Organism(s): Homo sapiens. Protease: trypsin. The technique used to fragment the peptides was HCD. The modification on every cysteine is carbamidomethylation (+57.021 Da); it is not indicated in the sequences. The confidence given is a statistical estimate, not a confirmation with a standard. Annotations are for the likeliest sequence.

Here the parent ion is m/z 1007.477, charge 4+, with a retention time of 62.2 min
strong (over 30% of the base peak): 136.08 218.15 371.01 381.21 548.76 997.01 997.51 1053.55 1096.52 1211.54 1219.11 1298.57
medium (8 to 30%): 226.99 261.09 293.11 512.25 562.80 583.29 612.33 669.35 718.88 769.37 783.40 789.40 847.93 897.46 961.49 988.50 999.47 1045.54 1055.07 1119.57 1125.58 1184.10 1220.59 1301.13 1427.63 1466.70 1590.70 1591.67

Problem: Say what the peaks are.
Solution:
* 1096.52 = y9
* 1298.57 = y11
* 548.76 = y9 2+
* 997.51 = b18 2+ isotope
* 1211.54 = y10
* 1219.11 = b22 2+
* 136.08 = Y immonium
* 381.21 = y3
* 1053.55 = b19 2+
* 997.01 = b18 2+
* 218.15 = y2
* 718.88 = b13 2+
* 1427.63 = y12
* 769.37 = y6
* 669.35 = b12 2+
* 512.25 = y4
* 847.93 = b15 2+
* 583.29 = y5
* 783.40 = b14 2+
* 1590.70 = y13
* 961.49 = b17 2+
* 612.33 = b11 2+
* 562.80 = b10 2+
* 261.09 = internal ME
* 293.11 = internal YE
* 897.46 = b16 2+
* 988.50 = b18-NH3 2+
* 999.47 = y8

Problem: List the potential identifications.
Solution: ILHQLFAGDEVNVEEVQAIMEAYESDPTEWAMYAK (0.99)